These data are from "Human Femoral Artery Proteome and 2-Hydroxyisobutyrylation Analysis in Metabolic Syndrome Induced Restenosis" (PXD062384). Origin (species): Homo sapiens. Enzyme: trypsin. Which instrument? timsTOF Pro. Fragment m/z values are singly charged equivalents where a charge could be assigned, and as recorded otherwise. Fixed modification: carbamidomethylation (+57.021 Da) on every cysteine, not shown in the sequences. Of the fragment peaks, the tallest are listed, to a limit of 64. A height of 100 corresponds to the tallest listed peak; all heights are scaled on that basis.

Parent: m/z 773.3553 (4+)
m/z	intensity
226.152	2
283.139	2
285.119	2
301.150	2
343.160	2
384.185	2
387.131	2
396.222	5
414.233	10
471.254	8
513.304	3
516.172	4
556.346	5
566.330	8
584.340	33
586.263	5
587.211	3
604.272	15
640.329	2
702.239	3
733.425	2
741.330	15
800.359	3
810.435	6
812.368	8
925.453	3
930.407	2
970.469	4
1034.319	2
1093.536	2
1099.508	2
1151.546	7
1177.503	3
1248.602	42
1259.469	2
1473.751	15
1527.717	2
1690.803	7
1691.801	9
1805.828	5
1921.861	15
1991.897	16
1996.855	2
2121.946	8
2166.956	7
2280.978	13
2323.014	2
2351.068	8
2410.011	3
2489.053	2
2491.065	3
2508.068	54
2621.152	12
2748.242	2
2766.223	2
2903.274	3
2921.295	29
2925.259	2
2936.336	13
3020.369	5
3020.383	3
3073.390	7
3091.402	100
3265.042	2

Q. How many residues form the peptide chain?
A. Number of residues: 28.

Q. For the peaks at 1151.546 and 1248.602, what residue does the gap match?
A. Between the peaks lies a gap of 97.056, matching proline (P), for which the residue mass is 97.053.

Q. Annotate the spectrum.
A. y2+ at 285.119, GDK internal at 301.150, b4+ at 343.160, y3+ at 384.185, PEC internal at 387.131, GDKL internal at 414.233, b5+ at 471.254, PECE internal at 516.172, a6+ at 556.346, b6-H2O+ at 566.330, b6+ at 584.340, y5-H2O+ at 586.263, PECEA internal at 587.211, y5+ at 604.272, PECEAD internal at 702.239, y6+ at 741.330, b8+ at 810.435, y7+ at 812.368, y8+ at 925.453, b9+ at 970.469, b10+ at 1099.508, y10+ at 1151.546, y11+ at 1248.602, y13+ at 1473.751, y15+ at 1690.803, y15+ M+1 at 1691.801, y16+ at 1805.828, b18-H2O+ at 1921.861, y18+ at 1991.897, y20+ at 2280.978, y21+ at 2410.011, y22-H2O+ at 2489.053, y24+ at 2748.242, y26-NH3+ at 2903.274

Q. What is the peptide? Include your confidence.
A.
1) AVGDKLPECEADDGCPKPPEIAHGYVEH (0.99)

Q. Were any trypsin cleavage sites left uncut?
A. Yes, 1: after K5.

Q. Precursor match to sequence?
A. By calculation the m/z is 773.3537, which means an error of +2.0 ppm.

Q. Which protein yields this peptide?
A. Haptoglobin (HP, P00738), residues 78 to 105.